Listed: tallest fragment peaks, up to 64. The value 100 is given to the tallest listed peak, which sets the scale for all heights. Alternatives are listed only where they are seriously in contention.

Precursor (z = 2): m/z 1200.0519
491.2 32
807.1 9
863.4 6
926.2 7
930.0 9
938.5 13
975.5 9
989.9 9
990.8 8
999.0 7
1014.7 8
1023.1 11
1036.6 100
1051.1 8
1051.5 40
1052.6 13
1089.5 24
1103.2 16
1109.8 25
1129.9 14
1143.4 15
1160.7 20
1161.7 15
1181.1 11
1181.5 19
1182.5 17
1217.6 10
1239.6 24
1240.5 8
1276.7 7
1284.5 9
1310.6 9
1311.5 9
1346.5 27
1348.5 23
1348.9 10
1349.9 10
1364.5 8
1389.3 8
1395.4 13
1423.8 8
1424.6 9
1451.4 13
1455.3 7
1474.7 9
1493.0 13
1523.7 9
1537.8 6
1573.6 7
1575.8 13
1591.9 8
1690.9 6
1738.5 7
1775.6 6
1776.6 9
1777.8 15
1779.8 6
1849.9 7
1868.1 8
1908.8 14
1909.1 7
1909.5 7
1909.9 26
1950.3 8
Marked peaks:
| m/z | ion |
|---|---|
| 491.2 | y4 or b4 |
| 1051.5 | y9 |
| 1052.6 | y9 13C |
| 1089.5 | b12 |
| 1143.4 | b13-NH3 |
| 1160.7 | b13 |
| 1161.7 | b13 13C |
| 1217.6 | b14 |
| 1239.6 | y11 |
| 1240.5 | y11 13C |
| 1310.6 | y12 |
| 1311.5 | y12 13C |
| 1348.5 | b15 |
| 1364.5 | y13-NH3 |
| 1474.7 | a17 |
| 1523.7 | y15 |
| 1777.8 | b19 |
| 1908.8 | y20 or b20 |
Ranked matches:
1. YQQATAAAAAAAAGMPGQFMPPMF [90%]
Molecular formula: C107H159N27O30S3; Mass error: -0.7 ppm; Backbone bonds with an ion: 6 of 23; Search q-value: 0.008; Species: Saccharomyces cerevisiae; Observed mass: 2398.089 Da; Stretches of unproven order: Y1-A9, P16-F19, M20-F24

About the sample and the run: The sample was obtained from Saccharomyces cerevisiae. Sample details: material: Rad3-protein A immunoprecipitate (TFIIH) from whole-cell extract; medium: CSM minus leucine; extract: IgG pull-down, TEV elution, trypsin digest. Protease: trypsin. Analysis was carried out on Orbitrap Eclipse. Fragment masses are of low resolution, good to about 0.5 m/z.